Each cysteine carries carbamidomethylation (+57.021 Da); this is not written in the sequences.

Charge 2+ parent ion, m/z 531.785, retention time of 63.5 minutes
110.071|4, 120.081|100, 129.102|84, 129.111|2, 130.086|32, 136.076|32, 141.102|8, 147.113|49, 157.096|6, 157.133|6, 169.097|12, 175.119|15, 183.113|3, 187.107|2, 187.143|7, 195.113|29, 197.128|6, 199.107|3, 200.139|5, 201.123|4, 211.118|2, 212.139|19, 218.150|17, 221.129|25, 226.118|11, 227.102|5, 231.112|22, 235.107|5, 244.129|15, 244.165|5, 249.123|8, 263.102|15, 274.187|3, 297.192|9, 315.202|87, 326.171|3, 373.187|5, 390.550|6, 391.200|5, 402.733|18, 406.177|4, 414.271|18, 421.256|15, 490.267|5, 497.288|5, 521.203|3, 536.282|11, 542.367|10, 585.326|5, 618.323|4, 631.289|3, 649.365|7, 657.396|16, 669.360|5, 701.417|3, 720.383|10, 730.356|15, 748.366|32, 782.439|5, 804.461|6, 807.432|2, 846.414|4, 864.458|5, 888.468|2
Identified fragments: 147.113 (y1); 218.150 (y2); 315.202 (y3); 414.271 (y4); 542.367 (y5); 657.396 (y6); 804.461 (y7); 402.733 (y7++); 406.177 (b3); 521.203 (b4); 748.366 (b6); 129.102 (y1-H2O); 130.086 (y1-NH3); 200.139 (y2-H2O); 201.123 (y2-NH3); 297.192 (y3-H2O); 631.289 (b5-H2O); 730.356 (b6-H2O); 231.112 (a2); 141.102 (int. PA-CO); 169.097 (int. PA); 197.128 (int. VP); 235.107 (int. FD-CO); 244.129 (int. DK); 263.102 (int. FD); 391.200 (int. FDK); 490.267 (int. FDKV); 120.081 (imm F)
Candidate: (-17.03)-QFFDKVPAK
ID confidence: 99%
Close rivals: none in contention
Formula: C52H75N11O13 | Calculated mass: 1061.5546 Da | Backbone bonds with an ion: 7 of 8 | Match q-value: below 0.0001 | From protein: GDNF family receptor alpha-1 (GFRA1, P56159) | Observed mass: 1061.555 Da

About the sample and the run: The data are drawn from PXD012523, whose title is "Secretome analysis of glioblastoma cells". The sample derives from Homo sapiens. Sample details: strain: LN308 glioblastoma cell line; material: conditioned medium (secretome); medium: serum-free DMEM; extract: ethanol-precipitated proteins, tryptic digest. Protein cleavage by trypsin. MS2 spectra: HCD, acquired on Q Exactive.